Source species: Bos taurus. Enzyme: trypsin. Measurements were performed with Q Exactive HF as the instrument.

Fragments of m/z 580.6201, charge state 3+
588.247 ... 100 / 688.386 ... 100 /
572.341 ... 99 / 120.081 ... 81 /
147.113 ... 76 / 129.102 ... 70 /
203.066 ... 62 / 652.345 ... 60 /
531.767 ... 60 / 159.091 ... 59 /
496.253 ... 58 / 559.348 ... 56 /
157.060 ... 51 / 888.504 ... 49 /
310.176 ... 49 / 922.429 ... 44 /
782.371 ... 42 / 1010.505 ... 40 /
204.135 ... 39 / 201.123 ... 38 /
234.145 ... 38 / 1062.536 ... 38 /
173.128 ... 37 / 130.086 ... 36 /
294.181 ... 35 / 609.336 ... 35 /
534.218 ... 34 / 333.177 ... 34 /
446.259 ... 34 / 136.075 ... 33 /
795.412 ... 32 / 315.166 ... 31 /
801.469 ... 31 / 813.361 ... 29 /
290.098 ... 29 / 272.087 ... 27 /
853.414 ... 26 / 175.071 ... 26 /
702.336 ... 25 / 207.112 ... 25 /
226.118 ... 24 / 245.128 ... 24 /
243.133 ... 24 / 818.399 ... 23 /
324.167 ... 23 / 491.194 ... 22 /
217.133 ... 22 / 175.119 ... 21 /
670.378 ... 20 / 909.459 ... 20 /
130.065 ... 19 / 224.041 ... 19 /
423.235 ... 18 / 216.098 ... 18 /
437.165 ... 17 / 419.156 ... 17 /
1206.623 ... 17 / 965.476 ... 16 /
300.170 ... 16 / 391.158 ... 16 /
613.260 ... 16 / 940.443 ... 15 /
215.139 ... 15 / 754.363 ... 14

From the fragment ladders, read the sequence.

Precursor m/z 580.6201 at 3+ works out to 1738.838 Da neutral mass.

y fragments, read from the C-terminus, starting with one water and one proton (19.018):
y1 147.113: +128.095 = K
y2 310.176: +163.063 = Y
y3 496.253: +186.077 = W
y4 609.336: +113.083 = L/I
y5 795.412: +186.076 = W
y6 909.459: +114.047 = N
y7 1010.505: +101.046 = T
y9 1206.623: +196.118 = possibly P + V (order not shown)
Between the last y ion and the whole peptide (MH+): 533.22 = residues not identified by this step

b ions, from the N-terminus, starting at a proton (1.007):
b2 203.066: +202.059 = possibly A + M, or D + S (order not shown)
b3 290.098: +87.032 = S
b4 437.165: +147.067 = F
b5 534.218: +97.053 = P

These steps get as far as [202.059]SFP[196.118]TNWLWYK, leaving the gaps open. Leu and Ile weigh the same, so both are written L.

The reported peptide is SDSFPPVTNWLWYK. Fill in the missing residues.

202.059 = SD (calculated 202.059)
196.118 = PV (calculated 196.121)
Peptide mass: 1738.836 Da (calculated).

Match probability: 99%
Fragment matches:
m/z 120.081: F immonium
m/z 147.113: y1
m/z 129.102: y1-H2O
m/z 203.066: b2
m/z 652.345: y10++
m/z 159.091: W immonium
m/z 496.253: y3
m/z 310.176: y2
m/z 1010.505: y7
m/z 130.086: y1-NH3
m/z 294.181: internal PPV
m/z 609.336: y4
m/z 534.218: b5
m/z 136.075: Y immonium
m/z 795.412: y5
m/z 315.166: internal VTN
m/z 290.098: b3
m/z 272.087: b3-H2O
m/z 175.071: a2
m/z 818.399: y13-NH3++
m/z 909.459: y6
m/z 437.165: b4
m/z 419.156: b4-H2O
m/z 1206.623: y9
m/z 613.260: b6-H2O
Probably co-isolated: VSHVSTGGGASLELLEGK, 3+, precursor 580.98. Ions: y2 204.135, b3 324.167, y3 333.177, b4 423.235, y4 446.259, y6 688.386, b9 782.371, y7 801.469, b10 853.414, y8 888.504, b11 940.443